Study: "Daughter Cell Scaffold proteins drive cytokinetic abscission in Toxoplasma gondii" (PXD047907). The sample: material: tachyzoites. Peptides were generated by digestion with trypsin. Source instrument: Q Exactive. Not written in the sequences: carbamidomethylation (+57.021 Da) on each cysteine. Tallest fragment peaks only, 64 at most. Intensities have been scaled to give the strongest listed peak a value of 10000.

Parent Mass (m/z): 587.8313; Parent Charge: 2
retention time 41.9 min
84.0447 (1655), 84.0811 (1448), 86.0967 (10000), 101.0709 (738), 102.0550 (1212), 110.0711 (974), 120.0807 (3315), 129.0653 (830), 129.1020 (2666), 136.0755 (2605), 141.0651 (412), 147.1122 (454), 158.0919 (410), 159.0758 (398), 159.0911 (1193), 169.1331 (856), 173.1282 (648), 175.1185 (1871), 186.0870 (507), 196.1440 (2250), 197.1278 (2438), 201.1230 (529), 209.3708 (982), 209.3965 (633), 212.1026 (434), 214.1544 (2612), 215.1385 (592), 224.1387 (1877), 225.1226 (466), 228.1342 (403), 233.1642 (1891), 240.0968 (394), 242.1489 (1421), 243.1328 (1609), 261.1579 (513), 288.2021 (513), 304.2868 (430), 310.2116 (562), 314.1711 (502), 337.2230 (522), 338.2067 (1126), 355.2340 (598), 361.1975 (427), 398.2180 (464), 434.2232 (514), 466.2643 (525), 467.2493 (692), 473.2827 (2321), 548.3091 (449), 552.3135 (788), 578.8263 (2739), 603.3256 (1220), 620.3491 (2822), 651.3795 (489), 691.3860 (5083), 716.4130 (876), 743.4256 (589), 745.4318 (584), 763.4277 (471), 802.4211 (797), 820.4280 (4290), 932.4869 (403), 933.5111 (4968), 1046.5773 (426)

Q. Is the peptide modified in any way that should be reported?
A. No, none.

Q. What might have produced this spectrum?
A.
* QLLEAFGQLR	99%

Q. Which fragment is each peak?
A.
m/z 84.0447: immonium E-H2O
m/z 86.0967: immonium L/I
m/z 101.0709: a1
m/z 102.0550: immonium E
m/z 120.0807: immonium F
m/z 158.0919: y1-NH3
m/z 175.1185: y1
m/z 186.0870: int(GQ)
m/z 214.1544: a2
m/z 215.1385: int(LE-CO)
m/z 224.1387: b2-H2O
m/z 225.1226: b2-NH3
m/z 242.1489: b2
m/z 243.1328: int(LE)
m/z 288.2021: y2
m/z 314.1711: int(LEA)
m/z 337.2230: b3-H2O
m/z 338.2067: b3-NH3
m/z 355.2340: b3
m/z 466.2643: b4-H2O
m/z 467.2493: b4-NH3
m/z 473.2827: y4
m/z 578.8263: prec-H2O 2+
m/z 603.3256: y5-NH3
m/z 620.3491: y5
m/z 691.3860: y6
m/z 802.4211: y7-H2O
m/z 820.4280: y7
m/z 933.5111: y8

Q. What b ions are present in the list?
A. b2 and b3.

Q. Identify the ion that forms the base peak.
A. Peak m/z 86.0967 -> immonium L/I: the immonium ion of leucine or isoleucine.